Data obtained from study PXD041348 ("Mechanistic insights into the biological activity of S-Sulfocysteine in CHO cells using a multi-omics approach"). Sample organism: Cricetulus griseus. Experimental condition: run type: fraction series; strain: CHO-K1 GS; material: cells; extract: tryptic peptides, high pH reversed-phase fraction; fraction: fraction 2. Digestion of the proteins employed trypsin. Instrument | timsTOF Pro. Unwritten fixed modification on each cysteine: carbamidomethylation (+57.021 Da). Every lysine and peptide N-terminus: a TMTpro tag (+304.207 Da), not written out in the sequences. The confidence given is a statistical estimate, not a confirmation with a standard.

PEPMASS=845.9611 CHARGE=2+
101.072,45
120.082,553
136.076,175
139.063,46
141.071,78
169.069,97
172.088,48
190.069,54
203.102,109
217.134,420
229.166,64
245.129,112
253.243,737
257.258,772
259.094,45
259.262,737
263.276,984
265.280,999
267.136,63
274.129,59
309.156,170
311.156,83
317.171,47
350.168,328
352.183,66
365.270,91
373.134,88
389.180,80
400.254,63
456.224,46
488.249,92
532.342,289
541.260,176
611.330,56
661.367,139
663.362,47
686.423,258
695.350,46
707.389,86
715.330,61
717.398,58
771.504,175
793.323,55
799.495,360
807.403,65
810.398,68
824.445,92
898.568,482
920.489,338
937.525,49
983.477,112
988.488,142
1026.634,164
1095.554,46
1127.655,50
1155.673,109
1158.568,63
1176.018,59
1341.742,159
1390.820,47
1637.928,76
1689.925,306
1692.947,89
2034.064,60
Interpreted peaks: 101.072 -> imm Q, 120.082 -> imm F, 350.168 -> y3, 532.342 -> b2, 686.423 -> b4, 771.504 -> a5, 793.323 -> y7, 799.495 -> b5, 898.568 -> b6, 1026.634 -> b7, 1155.673 -> b8, 1341.742 -> b10
Peptide: NLPGLVQEGEPFS [90%]
Formula: C70[13C]7H120N16[15N]2O24 | Calculated mass: 1689.8898 Da | Precursor mass error: +10.5 ppm | Share of listed intensity explained: 25% | Cleavages seen: 7 of 12 | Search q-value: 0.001 | Neutral mass: 1689.908 Da | Termini: one end was not made by the enzyme | Order not fixed by the main ion series: N1-L2, P3-G4, G9-E10, P11-S13